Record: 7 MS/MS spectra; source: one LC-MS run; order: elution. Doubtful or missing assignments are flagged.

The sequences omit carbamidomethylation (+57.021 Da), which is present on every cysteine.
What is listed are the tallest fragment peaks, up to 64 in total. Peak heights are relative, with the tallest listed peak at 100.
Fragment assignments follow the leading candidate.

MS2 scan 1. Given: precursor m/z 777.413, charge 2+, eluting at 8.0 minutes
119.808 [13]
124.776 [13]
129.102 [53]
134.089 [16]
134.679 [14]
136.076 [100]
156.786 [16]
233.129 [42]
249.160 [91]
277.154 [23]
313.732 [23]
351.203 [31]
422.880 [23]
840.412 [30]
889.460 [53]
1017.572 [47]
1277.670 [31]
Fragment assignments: 889.460 = y8 | 1017.572 = y9 +K | 1277.670 = y11 +PY | 277.154 = b2 +IY | 129.102 = y1-H2O | 249.160 = a2 | 136.076 = imm Y
Call: IYPYKGEITLNDK 90%
Monoisotopic mass: 1552.8137 Da | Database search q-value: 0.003 | From protein: Aconitate hydratase B (acnB, P56418) | Location: 302-314 | Taxon: Helicobacter pylori | Measured neutral mass: 1552.811 Da

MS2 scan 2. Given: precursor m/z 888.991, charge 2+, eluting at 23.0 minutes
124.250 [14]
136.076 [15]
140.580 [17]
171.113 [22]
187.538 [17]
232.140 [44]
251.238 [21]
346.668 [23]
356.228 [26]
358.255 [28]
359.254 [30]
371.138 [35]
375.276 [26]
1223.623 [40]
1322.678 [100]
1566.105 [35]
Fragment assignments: 232.140 = y2 +GR | 1223.623 = y11 | 1322.678 = y12 +V | 356.228 = b4 | 171.113 = AV internal
Call: KGAVVVDIGINHLNDGR 90%
Monoisotopic mass: 1775.9642 Da | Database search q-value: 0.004 | From protein: Bifunctional protein FolD (folD, P56467) | Location: 226-242 | Taxon: Helicobacter pylori | Measured neutral mass: 1775.967 Da

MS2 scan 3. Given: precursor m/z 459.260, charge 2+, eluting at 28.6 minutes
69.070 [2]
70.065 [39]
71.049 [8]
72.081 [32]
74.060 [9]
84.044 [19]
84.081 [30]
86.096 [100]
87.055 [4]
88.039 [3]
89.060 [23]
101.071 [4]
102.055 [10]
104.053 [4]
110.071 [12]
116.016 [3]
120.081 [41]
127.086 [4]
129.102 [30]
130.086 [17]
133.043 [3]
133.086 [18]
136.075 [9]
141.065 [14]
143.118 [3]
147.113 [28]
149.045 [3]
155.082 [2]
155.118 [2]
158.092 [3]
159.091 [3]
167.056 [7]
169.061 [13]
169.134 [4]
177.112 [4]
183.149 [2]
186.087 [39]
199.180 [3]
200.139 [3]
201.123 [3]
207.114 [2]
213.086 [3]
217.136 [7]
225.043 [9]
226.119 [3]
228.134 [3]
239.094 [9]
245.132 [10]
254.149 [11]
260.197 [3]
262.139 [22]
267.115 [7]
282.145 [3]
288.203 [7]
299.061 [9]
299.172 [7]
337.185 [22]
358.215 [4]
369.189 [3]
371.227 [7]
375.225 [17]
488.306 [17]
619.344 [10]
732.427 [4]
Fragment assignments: 147.113 = y1 +K | 262.139 = y2 +D | 375.225 = y3 +L | 488.306 = y4 +I | 619.344 = y5 +M | 732.427 = y6 +L | 186.087 = b2 +AN | 299.172 = b3 +L | 129.102 = y1-H2O | 130.086 = y1-NH3 | 169.061 = b2-NH3 | 282.145 = b3-NH3 | 158.092 = a2 | 358.215 = LMI internal | 84.081 = imm K-NH3 | 86.096 = imm L/I | 87.055 = imm N | 88.039 = imm D | 104.053 = imm M
Call: ANLMILDK 99%
Monoisotopic mass: 916.5052 Da | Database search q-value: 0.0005 | Measured neutral mass: 916.505 Da

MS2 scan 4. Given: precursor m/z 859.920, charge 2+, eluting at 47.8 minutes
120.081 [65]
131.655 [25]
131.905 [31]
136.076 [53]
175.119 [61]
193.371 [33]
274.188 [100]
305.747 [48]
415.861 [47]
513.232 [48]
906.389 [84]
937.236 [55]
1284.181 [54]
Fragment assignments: 175.119 = y1 +R | 274.188 = y2 +V | 906.389 = b7 | 136.076 = imm Y
Call: NYERDLDEIPAEVR 60%
Measured neutral mass: 1717.825 Da

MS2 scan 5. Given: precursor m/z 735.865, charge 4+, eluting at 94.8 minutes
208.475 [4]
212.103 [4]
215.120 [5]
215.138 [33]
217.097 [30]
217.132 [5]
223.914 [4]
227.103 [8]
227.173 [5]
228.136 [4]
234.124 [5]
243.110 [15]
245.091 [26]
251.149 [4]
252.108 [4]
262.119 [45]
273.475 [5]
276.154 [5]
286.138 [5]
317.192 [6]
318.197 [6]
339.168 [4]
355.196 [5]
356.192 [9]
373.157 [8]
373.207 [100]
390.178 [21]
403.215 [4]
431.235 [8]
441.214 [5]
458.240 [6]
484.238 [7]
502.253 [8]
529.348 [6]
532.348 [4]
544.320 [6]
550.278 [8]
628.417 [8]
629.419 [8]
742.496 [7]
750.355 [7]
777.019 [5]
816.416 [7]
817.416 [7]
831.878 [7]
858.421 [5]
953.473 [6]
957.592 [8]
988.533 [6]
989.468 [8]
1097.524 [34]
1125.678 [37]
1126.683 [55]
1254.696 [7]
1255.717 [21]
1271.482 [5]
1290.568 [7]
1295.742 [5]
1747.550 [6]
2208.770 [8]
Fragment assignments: 276.154 = y2 +EK | 373.207 = y3 +P | 502.253 = y4 +E | 816.416 = y7 +SNI | 953.473 = y8 +H | 1097.524 = y10 +GS | 831.878 = y15++ | 262.119 = b2 +FN | 390.178 = b3 +Q | 355.196 = y3-H2O | 484.238 = y4-H2O | 356.192 = y6-H2O++ | 245.091 = b2-NH3 | 373.157 = b3-NH3 | 234.124 = a2 | 227.103 = EP internal | 227.173 = LL internal | 228.136 = NI internal | 243.110 = NQ internal | 251.149 = IH internal | 252.108 = HN internal | 817.416 = y7 M+1
Call: FNQLLIHNNALSSMLM[Oxidation]GSHSNIEPEK 50%; or FNQLLIHNNALSSM[Oxidation]LMGSHSNIEPEK 35%
The peaks do not settle the modification site.
From protein: Cytotoxin associated protein A (cagA, A0A286P179) | Location: 294-319 | Taxon: Helicobacter pylori | Measured neutral mass: 2939.431 Da

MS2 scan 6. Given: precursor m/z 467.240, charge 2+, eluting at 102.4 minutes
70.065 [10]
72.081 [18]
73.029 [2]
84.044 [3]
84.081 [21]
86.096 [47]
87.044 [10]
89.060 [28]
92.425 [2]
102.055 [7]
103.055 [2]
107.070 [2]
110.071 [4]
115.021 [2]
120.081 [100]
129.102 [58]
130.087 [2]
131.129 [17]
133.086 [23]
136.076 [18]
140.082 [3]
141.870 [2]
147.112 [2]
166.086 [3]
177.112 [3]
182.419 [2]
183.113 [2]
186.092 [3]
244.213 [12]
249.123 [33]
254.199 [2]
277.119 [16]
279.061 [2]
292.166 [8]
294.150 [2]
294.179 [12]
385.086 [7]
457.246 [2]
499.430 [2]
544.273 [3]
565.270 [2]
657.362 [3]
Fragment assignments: 166.086 = y1 +F | 294.179 = y2 +K | 457.246 = y3 +Y | 544.273 = y4 +S | 657.362 = y5 +I | 277.119 = b2 +FE | 249.123 = a2 | 292.166 = YK internal | 84.044 = imm E-H2O | 84.081 = imm K-NH3 | 86.096 = imm L/I | 102.055 = imm E | 120.081 = imm F | 136.076 = imm Y
Call: FEISYKF 98%
Monoisotopic mass: 932.4644 Da | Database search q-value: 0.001 | Measured neutral mass: 932.465 Da

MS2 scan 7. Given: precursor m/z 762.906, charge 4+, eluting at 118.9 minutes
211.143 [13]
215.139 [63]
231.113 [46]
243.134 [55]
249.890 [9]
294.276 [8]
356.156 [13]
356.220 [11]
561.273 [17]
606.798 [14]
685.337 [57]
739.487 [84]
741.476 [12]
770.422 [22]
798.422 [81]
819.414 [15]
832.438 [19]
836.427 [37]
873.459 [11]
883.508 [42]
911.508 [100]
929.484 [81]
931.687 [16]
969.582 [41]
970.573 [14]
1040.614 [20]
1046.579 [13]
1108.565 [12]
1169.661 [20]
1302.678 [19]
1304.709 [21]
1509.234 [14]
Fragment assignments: 832.438 = y7 | 929.484 = y8 +P | 1302.678 = y11 +PIY | 685.337 = b6 | 798.422 = b7 +L | 911.508 = b8 +I | 770.422 = a7 | 883.508 = a8
Call: RNTNAQLIPPSANGLQAPIYPPTNFTPR 60%
Measured neutral mass: 3047.595 Da

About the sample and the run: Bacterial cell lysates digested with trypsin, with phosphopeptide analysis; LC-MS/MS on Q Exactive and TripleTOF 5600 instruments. Sample conditions: organism: Helicobacter pylori. Cleaved with trypsin.